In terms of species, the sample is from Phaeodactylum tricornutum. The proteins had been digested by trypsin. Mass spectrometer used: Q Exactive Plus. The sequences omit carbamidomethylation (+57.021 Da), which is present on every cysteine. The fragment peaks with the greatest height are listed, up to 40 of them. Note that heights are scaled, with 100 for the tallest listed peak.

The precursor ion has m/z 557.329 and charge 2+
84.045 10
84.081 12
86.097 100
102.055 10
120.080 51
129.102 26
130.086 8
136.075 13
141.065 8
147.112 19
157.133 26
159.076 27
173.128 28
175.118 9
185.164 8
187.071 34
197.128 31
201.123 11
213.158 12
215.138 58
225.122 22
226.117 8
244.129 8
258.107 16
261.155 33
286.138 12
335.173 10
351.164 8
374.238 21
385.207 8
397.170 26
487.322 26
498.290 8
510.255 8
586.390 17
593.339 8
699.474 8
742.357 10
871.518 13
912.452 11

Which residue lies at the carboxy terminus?
Lysine (K)

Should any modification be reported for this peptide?
No reportable modification.

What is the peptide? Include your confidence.
ELGDLVLLNK (prob. 99%)

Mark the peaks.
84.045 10 Imm-E-H2O
84.081 12 Imm-K-NH3
86.097 100 Imm-L/I
102.055 10 a1
120.080 51 n/a
129.102 26 y1-H2O
130.086 8 y1-NH3
136.075 13 n/a
141.065 8 n/a
147.112 19 y1
157.133 26 n/a
159.076 27 n/a
173.128 28 n/a
175.118 9 n/a
185.164 8 int(LV-CO)
187.071 34 n/a
197.128 31 n/a
201.123 11 n/a
213.158 12 int(LV)
215.138 58 a2
225.122 22 b2-H2O
226.117 8 n/a
244.129 8 y2-NH3
258.107 16 n/a
261.155 33 y2
286.138 12 int(LGD)
335.173 10 n/a
351.164 8 n/a
374.238 21 y3
385.207 8 int(GDLV)
397.170 26 b4-H2O
487.322 26 y4
498.290 8 n/a
510.255 8 b5-H2O
586.390 17 y5
593.339 8 n/a
699.474 8 y6
742.357 10 n/a
871.518 13 y8
912.452 11 n/a

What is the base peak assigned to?
You are looking at Imm-L/I at m/z 86.097, which corresponds to the immonium ion of leucine or isoleucine.